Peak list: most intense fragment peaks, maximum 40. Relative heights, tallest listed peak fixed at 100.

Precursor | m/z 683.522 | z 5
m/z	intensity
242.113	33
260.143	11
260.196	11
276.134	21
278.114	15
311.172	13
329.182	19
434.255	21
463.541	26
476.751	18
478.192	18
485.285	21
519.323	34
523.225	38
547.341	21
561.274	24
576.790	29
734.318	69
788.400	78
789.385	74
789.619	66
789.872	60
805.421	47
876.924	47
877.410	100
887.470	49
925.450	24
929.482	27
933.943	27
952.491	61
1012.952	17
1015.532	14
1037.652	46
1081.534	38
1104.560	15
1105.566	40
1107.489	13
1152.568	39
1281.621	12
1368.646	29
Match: ASTPYNHHGSRDSGPPPSTVSEAEFEEIMKR
P(correct): 90%
Monoisotopic mass: 3412.5742 Da
Backbone bonds with an ion: 11 of 30
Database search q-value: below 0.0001
Protein match: Cleavage and polyadenylation specificity factor subunit 7 (Cpsf7, Q8BTV2)
Protein positions: 313-343
Protein's organism: Mus musculus
Precursor neutral mass: 3412.574 Da
Order not shown by the fragments: A1-G14, P17-V20, M29-R31
Assigned peaks: {"b3-H2O": 242.113, "int MK": 260.143, "int YN": 278.114, "y3": 434.255, "y7²⁺": 476.751, "y4": 547.341, "y9²⁺": 576.790, "b14²⁺": 734.318, "y6-NH3": 788.400, "y6": 805.421, "y15²⁺": 876.924, "y16²⁺": 925.450, "y7": 952.491, "y8": 1081.534, "y9": 1152.568, "y10": 1281.621, "y11": 1368.646}

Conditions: The sample is from Mus musculus. Sample details: material: nuclear extract; extract: GFP-trap immunoprecipitate. Proteins were proteolysed with trypsin. MS/MS on Q Exactive HF-X, fragmentation by HCD.